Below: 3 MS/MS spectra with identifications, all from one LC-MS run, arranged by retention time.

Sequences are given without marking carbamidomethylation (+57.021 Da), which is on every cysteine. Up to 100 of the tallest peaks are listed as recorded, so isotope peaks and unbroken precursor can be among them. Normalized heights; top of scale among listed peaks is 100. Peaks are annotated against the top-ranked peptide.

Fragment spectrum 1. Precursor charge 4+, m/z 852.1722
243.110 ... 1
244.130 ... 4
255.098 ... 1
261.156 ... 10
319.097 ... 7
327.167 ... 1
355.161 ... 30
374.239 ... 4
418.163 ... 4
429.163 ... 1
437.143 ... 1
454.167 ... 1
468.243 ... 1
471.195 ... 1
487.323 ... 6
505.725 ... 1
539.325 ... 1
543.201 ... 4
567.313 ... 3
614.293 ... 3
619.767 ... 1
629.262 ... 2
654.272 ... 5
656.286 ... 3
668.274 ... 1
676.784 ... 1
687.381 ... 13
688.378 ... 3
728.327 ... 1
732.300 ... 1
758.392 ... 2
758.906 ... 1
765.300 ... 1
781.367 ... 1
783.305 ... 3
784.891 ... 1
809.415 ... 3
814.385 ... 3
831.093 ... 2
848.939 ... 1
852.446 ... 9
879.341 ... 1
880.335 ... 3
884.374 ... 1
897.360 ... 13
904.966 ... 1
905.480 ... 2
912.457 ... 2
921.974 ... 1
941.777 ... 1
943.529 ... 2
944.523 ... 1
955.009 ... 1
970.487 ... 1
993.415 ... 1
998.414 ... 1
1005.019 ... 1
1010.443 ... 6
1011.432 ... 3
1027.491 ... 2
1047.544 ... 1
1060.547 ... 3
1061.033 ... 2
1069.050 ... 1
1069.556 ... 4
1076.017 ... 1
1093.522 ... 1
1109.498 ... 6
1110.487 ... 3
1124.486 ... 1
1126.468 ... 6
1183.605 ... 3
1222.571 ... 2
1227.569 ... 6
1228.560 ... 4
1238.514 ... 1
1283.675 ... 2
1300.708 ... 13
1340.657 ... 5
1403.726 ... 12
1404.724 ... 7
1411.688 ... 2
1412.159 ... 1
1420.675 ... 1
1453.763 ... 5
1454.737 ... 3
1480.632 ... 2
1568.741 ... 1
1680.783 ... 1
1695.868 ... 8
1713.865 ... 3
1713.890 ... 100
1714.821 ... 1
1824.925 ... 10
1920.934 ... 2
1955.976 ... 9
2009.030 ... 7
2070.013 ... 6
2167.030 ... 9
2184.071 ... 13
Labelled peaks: 261.156: y2 +NK, 374.239: y3 +L, 487.323: y4 +I, 1047.544: y9, 1300.708: y11 +PR, 758.392: y13^2 +SQ, 1713.890: y15 +PT, 1955.976: y17 +NQ, 2070.013: y18 +N, 2184.071: y19 +N, 567.313: b5, 1109.498: b10, 1222.571: b11 +I, 244.130: y2-NH3, 1283.675: y11-NH3, 1695.868: y15-H2O, 848.939: y15-NH3^2, 1824.925: y16-NH3, 912.457: y16-H2O^2, 2167.030: y19-NH3, 1411.688: y25-NH3^2, 243.110: internal NQ, 327.167: internal QPT, 355.161: internal PEQ, 429.163: internal PSDE, 471.195: internal NNNQ, 543.201: internal PSDEN, 654.272: internal PEQPSD, 656.286: internal PSDENI
Top candidate: LVPEQPSDENINNNQPTSQPRPNFSDILNK (prob. 90%)
Matched intensity: 56%

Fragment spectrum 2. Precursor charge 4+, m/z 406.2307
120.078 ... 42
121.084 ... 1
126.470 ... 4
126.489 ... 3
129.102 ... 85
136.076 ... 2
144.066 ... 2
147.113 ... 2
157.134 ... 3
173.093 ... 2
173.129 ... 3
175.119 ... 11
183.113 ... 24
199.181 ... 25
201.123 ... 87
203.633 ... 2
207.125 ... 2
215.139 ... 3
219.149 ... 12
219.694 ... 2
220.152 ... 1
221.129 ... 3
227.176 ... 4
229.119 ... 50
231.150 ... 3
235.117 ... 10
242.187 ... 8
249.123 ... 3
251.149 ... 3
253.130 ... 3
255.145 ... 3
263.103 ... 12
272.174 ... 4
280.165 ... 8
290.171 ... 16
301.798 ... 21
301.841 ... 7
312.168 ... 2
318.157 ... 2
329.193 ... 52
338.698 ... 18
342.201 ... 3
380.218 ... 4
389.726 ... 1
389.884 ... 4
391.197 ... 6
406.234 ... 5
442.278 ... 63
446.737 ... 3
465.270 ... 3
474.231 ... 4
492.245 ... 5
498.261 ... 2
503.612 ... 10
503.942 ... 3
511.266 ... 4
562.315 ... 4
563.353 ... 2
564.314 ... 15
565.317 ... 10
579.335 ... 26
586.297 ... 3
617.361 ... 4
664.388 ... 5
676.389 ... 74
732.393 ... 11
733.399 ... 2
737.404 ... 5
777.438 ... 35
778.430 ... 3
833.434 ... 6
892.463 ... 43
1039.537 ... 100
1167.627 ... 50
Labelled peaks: 175.119: y1 +R, 272.174: y2 +P, 329.193: y3 +G, 442.278: y4 +L, 579.335: y5 +H, 290.171: y5^2, 676.389: y6 +P, 338.698: y6^2, 777.438: y7 +T, 892.463: y8 +D, 446.737: y8^2, 1039.537: y9 +F, 1167.627: y10 +K, 389.884: y10^3, 465.270: y12^3 +LI, 503.612: y13^3 +D, 229.119: b2 +LD, 342.201: b3 +L, 255.145: y2-NH3, 312.168: y3-NH3, 562.315: y5-NH3, 380.218: y7-H2O^2, 511.266: y9-H2O^2, 201.123: a2, 406.234: precursor^4, 199.181: internal LI-CO, 207.125: internal PH-CO, 227.176: internal LI, 235.117: internal PH, 242.187: internal IK, 251.149: internal HL, 263.103: internal FD, 391.197: internal KFD, 492.245: internal KFDT, 503.942: y13^3 M+1
Top candidate: LDLIKFDTPHLGPR (prob. 99%)
Matched intensity: 71%

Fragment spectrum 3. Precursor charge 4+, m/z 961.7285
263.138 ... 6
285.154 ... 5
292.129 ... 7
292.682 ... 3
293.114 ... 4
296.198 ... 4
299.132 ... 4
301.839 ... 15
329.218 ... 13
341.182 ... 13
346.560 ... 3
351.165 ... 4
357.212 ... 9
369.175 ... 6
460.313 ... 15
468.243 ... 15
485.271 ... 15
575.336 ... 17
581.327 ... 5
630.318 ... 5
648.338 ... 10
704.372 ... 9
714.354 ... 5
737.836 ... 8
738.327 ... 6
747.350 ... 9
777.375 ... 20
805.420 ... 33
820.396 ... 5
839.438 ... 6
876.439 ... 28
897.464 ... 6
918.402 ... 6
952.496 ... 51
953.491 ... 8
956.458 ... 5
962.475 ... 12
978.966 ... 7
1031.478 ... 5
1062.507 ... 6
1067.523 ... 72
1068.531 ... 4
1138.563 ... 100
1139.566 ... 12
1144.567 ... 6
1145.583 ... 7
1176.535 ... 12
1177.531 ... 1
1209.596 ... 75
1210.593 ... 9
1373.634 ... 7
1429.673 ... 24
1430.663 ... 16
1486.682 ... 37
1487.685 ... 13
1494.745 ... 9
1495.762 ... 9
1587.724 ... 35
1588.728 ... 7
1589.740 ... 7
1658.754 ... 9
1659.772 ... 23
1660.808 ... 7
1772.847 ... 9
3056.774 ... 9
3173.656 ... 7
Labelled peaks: 460.313: y4, 575.336: y5 +D, 704.372: y6 +E, 805.420: y7 +T, 952.496: y8 +F, 1067.523: y9 +D, 1138.563: y10 +A, 1209.596: y11 +A, 1429.673: y13 +GY, 1486.682: y14 +G, 1587.724: y15 +T, 1658.754: y16 +A, 357.212: b4, 485.271: b5 +Q, 648.338: b6 +Y, 777.375: b7 +E, 876.439: b8 +V, 1176.535: b11 +NGE, 468.243: b5-NH3, 630.318: b6-H2O, 1373.634: b13-H2O, 329.218: a4, 285.154: internal GVQ, 292.129: internal QY, 293.114: internal YE, 296.198: internal PVV, 369.175: internal DGPV, 953.491: y8 M+1, 1068.531: y9 M+1, 1139.566: y10 M+1, 1177.531: b11 M+1, 1210.593: y11 M+1, 1487.685: y14 M+1, 1588.728: y15 M+1, 1589.740: y15 M+2
Top candidate: VTGVQYEVNGESQTLDGPVVLATGGYAADFTEDSLLK (prob. 90%)
Matched intensity: 74%

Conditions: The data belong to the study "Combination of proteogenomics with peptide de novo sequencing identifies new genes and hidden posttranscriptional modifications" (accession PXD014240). The sample was obtained from Sordaria macrospora. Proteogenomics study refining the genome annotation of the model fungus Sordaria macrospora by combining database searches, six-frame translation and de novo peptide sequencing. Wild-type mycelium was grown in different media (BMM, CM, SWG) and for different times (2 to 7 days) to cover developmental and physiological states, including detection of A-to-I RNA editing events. Experimental condition: strain: R19027 (wild type); genotype: wild type; genome: PRJNA391581; material: mycelium; time: 7 days; medium: BMM liquid medium; method: trypsin digestion, pH 8. Protease: trypsin.